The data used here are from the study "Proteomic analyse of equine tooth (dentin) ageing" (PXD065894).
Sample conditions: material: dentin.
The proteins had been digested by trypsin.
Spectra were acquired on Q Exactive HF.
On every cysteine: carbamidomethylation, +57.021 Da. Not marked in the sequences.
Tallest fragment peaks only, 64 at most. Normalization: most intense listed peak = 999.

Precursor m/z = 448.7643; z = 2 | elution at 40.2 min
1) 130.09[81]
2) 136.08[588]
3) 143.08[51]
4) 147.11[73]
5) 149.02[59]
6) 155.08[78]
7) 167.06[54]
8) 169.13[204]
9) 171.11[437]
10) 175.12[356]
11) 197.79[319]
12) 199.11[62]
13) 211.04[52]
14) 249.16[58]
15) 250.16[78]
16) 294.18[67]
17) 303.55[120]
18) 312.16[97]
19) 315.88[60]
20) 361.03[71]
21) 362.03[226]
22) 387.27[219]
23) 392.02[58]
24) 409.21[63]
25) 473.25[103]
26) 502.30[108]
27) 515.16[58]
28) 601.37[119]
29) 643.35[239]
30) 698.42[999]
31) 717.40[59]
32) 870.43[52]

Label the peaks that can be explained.
171.11 -> a2, 175.12 -> y1, 199.11 -> b2, 294.18 -> int(PPV), 312.16 -> int(PVD), 387.27 -> y3, 502.30 -> y4, 601.37 -> y5, 698.42 -> y6

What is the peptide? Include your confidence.
TPPVDVLR, high, 99%

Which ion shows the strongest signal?
m/z 698.42 represents y6, namely the last 6 residues (PVDVLR), charge 1+.

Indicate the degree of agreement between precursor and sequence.
From the calculated m/z, 448.7636, an error of +1.5 ppm follows.

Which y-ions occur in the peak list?
y1, y3, y4, y5 and y6.